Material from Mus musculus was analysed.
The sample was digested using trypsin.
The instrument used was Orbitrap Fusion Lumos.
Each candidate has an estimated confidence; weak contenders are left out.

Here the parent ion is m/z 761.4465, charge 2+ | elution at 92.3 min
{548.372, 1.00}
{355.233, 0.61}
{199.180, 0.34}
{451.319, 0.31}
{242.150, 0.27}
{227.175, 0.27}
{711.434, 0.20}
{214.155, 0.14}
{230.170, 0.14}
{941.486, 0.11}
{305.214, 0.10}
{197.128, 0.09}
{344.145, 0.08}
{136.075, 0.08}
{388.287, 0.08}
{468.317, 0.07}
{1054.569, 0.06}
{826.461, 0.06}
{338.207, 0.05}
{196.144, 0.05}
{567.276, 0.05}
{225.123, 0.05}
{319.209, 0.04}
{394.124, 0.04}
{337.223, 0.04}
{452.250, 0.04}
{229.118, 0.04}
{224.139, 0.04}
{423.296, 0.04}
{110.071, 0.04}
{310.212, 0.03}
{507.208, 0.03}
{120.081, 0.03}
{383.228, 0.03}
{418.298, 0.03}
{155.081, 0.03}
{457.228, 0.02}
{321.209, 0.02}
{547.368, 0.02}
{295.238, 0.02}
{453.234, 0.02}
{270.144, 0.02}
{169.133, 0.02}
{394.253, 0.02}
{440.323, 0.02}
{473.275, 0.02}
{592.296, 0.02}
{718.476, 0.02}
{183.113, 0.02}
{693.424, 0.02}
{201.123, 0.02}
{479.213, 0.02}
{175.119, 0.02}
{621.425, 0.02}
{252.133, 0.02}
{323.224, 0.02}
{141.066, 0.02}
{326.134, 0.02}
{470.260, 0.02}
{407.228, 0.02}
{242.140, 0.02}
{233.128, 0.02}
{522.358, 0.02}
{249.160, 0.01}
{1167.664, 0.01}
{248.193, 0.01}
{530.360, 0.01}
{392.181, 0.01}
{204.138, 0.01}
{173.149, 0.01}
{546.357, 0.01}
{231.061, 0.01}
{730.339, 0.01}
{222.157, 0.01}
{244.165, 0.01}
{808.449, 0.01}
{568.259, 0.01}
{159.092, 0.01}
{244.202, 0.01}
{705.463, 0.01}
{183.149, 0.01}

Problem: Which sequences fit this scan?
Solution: IIQLLDDYPK[TMTpro] (99%)

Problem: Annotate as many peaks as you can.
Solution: 136.075 = imm Y | 199.180 = a2 | 201.123 = internal LD-CO | 214.155 = internal IQ-CO | 227.175 = b2 | 229.118 = internal LD | 231.061 = internal DD | 242.150 = internal IQ | 305.214 = tag ion | 337.223 = b3-H2O | 338.207 = b3-NH3 | 344.145 = internal LDD | 355.233 = b3 | 394.124 = internal DDY | 440.323 = a4 | 451.319 = y1 | 457.228 = internal LLDD | 468.317 = b4 | 470.260 = internal QLLD | 507.208 = internal LDDY | 530.360 = y2-H2O | 548.372 = y2 | 693.424 = y3-H2O | 711.434 = y3 | 808.449 = y4-H2O | 826.461 = y4 | 941.486 = y5 | 1054.569 = y6 | 1167.664 = y7

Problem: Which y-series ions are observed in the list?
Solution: y1, y2, y3, y4, y5, y6 and y7.

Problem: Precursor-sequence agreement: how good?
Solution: A theoretical m/z of 761.4460 puts the error at +0.6 ppm.

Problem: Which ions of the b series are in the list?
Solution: b2, b3 and b4.